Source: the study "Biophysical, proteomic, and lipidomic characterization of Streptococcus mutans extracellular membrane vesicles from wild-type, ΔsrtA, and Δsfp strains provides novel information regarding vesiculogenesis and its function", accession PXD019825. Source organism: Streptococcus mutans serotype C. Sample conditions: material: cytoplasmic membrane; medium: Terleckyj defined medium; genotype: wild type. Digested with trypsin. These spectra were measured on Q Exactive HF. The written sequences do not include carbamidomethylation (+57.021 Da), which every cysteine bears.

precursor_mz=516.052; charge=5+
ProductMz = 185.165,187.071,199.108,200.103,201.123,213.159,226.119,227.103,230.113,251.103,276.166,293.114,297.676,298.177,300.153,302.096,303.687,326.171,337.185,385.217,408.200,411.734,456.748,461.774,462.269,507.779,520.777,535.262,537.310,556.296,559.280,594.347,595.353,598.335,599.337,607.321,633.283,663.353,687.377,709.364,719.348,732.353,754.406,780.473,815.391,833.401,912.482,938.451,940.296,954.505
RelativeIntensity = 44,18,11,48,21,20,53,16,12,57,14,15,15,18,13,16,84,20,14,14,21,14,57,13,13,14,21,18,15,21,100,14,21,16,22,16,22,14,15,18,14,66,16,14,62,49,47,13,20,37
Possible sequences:
1) YEDCADADLVVITAGAPQKPGETR (0.90)
Modifications: only the fixed ones
Monoisotopic mass: 2575.2224 Da
Bond coverage: 9 of 23
Observed mass: 2575.224 Da
Explained peaks: 559.280 -> y5 | 456.748 -> y8++ | 226.119 -> GAP internal | 200.103 -> AGA internal | 912.482 -> y8 | 520.777 -> y10++ | 556.296 -> y11++ | 940.296 -> b8 | 302.096 -> DAD internal | 293.114 -> b2 | 687.377 -> y6 | 663.353 -> y13++ | 276.166 -> y2 | 300.153 -> ADL internal | 230.113 -> TAG internal